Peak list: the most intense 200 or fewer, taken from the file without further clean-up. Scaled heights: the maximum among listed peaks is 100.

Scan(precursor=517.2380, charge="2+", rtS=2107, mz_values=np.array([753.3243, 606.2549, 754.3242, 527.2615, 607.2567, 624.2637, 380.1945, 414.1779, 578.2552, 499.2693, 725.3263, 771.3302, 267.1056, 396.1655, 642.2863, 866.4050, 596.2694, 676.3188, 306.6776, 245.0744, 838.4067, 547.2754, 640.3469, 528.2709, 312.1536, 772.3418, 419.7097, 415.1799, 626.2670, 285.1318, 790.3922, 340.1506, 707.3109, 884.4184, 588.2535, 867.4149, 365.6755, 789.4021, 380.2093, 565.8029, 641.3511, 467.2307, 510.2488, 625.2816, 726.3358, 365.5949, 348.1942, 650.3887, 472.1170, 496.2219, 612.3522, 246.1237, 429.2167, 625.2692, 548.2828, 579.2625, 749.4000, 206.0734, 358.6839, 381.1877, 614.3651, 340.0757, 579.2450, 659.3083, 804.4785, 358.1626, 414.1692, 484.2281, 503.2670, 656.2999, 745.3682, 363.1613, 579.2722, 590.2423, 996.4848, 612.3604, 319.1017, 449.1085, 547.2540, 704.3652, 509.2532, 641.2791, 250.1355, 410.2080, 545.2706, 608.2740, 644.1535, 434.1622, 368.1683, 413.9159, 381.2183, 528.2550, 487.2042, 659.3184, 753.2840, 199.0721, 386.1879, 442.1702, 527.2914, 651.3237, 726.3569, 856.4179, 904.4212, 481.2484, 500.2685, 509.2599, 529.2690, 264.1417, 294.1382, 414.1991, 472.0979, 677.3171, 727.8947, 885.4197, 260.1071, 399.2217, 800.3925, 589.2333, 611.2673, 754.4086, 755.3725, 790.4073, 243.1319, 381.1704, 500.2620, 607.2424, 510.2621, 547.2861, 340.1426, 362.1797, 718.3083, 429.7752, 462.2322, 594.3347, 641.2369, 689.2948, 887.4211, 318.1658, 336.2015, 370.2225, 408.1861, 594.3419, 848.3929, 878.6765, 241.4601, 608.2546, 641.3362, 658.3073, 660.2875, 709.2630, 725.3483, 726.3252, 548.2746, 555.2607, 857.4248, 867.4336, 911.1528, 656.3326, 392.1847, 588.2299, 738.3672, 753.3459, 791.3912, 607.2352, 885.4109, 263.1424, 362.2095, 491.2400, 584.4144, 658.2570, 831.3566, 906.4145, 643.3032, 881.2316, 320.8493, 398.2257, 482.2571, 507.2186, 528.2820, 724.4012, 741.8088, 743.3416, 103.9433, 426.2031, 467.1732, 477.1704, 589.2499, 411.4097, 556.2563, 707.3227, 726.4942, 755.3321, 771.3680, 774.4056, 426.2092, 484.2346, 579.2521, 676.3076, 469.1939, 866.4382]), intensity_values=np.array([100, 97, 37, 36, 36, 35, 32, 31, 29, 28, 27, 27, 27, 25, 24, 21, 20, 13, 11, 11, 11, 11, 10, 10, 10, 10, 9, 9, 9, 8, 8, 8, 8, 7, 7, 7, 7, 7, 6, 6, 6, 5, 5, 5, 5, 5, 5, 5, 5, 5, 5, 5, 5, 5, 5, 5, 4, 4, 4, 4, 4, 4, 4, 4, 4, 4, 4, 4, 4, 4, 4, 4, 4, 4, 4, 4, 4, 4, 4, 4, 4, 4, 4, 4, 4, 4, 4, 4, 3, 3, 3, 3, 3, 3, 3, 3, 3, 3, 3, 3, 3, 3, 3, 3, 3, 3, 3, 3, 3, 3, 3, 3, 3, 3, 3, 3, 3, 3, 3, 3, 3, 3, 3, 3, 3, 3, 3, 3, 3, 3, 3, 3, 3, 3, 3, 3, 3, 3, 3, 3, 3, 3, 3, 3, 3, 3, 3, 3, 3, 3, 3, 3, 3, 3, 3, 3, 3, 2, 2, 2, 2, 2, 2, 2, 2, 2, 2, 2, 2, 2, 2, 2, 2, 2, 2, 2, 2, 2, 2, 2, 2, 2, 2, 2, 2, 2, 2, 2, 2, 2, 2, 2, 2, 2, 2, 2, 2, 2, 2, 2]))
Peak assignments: 245.0744 b2; 263.1424 y2; 340.1506 b3-H2O; 358.1626 b3; 380.1945 IEH internal; 396.1655 EHF-H2O internal; 410.2080 y3; 414.1779 EHF internal; 415.1799 EHF internal 13C; 469.1939 b4-H2O; 487.2042 b4; 527.2615 IEHF internal; 547.2754 y4; 548.2746 y4 13C; 548.2828 y4 13C; 596.2694 a5; 606.2549 b5-H2O; 607.2567 b5-H2O 13C; 608.2546 b5-H2O 13C2; 624.2637 b5; 625.2692 b5 13C; 658.3073 y5-H2O; 676.3188 y5; 677.3171 y5 13C; 743.3416 a6; 753.3243 b6-H2O; 754.3242 b6-H2O 13C; 755.3321 b6-H2O 13C2; 771.3302 b6; 789.4021 y6; 790.4073 y6 13C; 856.4179 a7; 857.4248 a7 13C; 866.4050 b7-H2O; 867.4149 b7-H2O 13C; 884.4184 b7; 885.4197 b7 13C; 904.4212 y7
Top candidate: EDIEHFLM (near certain)
Precursor error: +2.7 ppm | Explained intensity: 47% | Backbone bonds with an ion: 7 of 7 | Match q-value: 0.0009 | Protein: Interferon regulatory factor 7 (Irf7, P70434) | Position in protein: 444-451

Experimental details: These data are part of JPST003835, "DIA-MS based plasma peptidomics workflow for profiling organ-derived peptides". This one is from Mus musculus. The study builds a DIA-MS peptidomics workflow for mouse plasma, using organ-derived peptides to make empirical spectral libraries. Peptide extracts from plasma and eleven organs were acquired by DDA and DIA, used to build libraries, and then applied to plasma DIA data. Sample conditions: material: plasma; extract: endogenous peptide extract. No protease was added before measurement. Spectra were acquired on timsTOF HT.